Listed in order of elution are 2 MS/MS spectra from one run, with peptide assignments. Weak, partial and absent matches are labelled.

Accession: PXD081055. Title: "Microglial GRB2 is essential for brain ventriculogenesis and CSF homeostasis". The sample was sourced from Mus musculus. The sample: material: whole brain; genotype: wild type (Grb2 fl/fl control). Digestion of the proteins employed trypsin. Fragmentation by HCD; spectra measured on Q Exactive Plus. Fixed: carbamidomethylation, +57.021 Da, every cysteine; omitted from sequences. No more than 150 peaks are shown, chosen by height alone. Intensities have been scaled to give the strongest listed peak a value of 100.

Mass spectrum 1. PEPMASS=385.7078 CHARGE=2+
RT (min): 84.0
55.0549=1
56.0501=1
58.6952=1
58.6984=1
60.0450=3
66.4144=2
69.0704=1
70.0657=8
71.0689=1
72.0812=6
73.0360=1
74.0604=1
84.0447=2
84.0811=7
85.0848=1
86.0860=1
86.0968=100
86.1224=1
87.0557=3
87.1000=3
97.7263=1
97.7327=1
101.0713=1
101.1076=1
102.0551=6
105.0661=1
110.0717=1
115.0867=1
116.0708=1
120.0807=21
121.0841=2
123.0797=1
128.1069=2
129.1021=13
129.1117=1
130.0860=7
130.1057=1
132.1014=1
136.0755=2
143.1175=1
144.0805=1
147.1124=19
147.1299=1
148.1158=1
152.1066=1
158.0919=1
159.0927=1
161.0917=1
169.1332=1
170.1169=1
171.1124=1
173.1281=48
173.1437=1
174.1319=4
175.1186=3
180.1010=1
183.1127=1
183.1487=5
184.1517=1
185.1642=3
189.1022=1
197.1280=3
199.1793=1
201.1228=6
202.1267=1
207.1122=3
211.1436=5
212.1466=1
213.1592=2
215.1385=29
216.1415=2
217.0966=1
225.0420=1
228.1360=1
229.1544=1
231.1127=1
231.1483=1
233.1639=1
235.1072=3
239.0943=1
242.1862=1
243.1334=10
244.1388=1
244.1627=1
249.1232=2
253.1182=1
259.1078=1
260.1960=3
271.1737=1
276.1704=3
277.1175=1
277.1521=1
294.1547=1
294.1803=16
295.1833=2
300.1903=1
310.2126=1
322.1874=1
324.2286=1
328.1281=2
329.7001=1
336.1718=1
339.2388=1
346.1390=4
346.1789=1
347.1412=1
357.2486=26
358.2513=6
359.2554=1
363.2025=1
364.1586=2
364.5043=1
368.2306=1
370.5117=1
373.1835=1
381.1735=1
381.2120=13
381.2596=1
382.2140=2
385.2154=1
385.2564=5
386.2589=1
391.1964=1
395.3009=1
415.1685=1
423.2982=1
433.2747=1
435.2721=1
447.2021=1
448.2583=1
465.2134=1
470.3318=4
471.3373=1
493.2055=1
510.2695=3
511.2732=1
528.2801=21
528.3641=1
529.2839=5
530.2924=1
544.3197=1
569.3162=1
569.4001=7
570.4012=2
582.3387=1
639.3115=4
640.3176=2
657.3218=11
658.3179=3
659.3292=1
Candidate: no peptide assigned
Precursor neutral mass: 769.401 Da

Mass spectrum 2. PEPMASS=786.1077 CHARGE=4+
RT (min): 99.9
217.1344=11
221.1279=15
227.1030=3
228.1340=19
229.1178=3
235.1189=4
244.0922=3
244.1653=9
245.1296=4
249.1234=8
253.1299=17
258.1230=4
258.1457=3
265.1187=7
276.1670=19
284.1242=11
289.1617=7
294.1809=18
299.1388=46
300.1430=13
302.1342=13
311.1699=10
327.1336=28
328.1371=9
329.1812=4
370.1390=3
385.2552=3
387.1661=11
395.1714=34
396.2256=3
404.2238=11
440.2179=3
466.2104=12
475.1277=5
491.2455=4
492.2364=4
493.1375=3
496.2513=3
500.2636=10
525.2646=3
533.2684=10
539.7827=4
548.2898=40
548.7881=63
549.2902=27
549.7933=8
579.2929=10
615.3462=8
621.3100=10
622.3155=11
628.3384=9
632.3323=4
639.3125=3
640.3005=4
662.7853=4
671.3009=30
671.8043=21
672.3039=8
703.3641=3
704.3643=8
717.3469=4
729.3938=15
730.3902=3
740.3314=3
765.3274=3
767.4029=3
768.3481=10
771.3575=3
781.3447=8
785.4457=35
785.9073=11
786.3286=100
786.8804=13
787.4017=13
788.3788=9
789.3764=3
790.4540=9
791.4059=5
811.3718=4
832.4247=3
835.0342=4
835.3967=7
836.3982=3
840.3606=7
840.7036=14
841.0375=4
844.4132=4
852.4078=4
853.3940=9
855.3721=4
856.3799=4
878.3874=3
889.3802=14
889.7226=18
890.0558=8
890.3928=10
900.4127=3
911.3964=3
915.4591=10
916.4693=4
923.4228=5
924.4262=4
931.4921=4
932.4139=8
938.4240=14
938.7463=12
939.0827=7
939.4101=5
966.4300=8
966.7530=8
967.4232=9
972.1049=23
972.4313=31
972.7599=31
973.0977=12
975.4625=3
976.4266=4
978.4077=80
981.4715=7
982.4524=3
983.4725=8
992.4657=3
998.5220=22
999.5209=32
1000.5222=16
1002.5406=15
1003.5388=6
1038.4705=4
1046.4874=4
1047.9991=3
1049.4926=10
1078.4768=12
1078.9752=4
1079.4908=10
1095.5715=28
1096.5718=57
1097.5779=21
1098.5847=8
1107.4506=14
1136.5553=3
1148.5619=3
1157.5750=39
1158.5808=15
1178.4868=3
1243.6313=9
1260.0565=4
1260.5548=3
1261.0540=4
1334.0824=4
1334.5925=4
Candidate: unknown
Precursor neutral mass: 3140.402 Da